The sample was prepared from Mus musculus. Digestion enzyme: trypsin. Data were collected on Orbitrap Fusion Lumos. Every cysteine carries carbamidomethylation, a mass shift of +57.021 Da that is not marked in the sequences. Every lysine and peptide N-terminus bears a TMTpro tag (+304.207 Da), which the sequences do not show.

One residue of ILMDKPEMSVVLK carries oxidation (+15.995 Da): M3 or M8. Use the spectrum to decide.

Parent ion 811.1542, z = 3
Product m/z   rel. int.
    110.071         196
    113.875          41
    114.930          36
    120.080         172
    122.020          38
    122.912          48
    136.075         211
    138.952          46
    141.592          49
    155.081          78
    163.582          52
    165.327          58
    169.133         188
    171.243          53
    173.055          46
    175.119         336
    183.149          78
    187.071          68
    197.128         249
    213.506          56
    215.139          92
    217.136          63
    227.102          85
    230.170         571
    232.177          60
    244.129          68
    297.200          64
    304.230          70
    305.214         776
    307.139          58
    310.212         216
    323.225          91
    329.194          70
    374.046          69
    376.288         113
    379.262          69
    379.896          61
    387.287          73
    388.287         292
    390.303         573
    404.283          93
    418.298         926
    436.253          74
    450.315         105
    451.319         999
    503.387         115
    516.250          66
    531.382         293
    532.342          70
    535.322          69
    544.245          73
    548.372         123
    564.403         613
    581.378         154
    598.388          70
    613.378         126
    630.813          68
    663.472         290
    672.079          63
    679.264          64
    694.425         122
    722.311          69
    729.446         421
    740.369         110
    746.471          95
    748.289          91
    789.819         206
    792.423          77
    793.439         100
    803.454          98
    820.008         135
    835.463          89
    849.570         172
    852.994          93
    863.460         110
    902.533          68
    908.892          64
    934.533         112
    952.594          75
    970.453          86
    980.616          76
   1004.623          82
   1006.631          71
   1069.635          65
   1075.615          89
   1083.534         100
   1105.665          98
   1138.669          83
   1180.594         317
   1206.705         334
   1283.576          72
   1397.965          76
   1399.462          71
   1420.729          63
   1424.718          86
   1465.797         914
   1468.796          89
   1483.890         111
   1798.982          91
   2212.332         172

The site that agrees with b5(2+) at 613.378, y9(2+) at 820.008 and y8 at 1206.705 is M3 and not M8. The answer is M3, corresponding to ILM(ox)DKPEMSVVLK.

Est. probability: 99%
Ions assigned:
y1 451.32
y2 564.40
y3 663.47
y5 849.57
y6 980.62
y8 1206.71
y9(2+) 820.01
b1 418.30
b2 531.38
b4 793.44
b5(2+) 613.38
b9(2+) 835.46
b11(2+) 934.53
b4-CH4SO 729.45
a1 390.30
a2 503.39
parent-CH4SO(3+) 789.82
internal PEMSV 544.25
internal M(ox)DKP 792.42
tag ion 305.21